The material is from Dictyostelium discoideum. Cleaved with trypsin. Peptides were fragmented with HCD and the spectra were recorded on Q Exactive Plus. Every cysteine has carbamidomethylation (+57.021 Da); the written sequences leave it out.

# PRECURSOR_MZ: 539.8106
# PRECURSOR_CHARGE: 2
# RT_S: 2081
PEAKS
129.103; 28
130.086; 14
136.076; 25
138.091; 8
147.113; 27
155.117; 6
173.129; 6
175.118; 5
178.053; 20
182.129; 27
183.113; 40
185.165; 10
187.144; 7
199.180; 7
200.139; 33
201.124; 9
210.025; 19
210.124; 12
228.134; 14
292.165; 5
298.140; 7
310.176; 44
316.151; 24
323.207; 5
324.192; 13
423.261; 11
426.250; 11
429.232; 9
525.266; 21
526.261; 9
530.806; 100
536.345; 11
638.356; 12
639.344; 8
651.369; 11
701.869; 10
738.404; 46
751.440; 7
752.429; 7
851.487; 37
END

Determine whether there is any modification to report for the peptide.
The answer is no.

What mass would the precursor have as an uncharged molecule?
Take the m/z, subtract 1.00728, multiply what remains by 2, and you get 1077.607 Da.

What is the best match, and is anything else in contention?
QVLSDIIYK
Probability correct: 99%
Lower-ranked matches: none in contention

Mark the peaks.
129.103: y1-H2O, 130.086: y1-NH3, 136.076: imm Y, 147.113: y1, 173.129: int. LS-CO, 183.113: int. LS-H2O, 200.139: a2, 201.124: int. LS, 210.124: b2-H2O, 228.134: b2, 292.165: y2-H2O, 298.140: int. LSD-H2O, 310.176: y2, 316.151: int. LSD, 323.207: b3-H2O, 324.192: b3-NH3, 423.261: y3, 426.250: y7 2+, 429.232: int. LSDI, 525.266: b5-H2O, 530.806: p-H2O 2+, 536.345: y4, 638.356: b6-H2O, 651.369: y5, 738.404: y6, 751.440: b7-H2O, 851.487: y7

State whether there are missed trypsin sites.
Zero.

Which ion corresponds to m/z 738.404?
The ion y6 accounts for m/z 738.404: the last 6 residues (SDIIYK), charge 1+.